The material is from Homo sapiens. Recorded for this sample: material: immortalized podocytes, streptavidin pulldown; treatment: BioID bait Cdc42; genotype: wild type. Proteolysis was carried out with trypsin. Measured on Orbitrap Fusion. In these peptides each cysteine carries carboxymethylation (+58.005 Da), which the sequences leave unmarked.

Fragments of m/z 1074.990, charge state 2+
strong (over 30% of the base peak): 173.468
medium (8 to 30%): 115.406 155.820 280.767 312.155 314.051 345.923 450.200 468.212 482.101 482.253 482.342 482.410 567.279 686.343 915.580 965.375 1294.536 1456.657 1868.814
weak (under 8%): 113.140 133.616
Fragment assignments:
965.38 → y7
312.16 → b3
686.34 → b7
468.21 → b5-H2O
567.28 → b6-H2O
Ranking:
* (-17.03)-QLSSSVTGLTNIEEENCQR	60%
* other	40%
Measured neutral mass: 2147.965 Da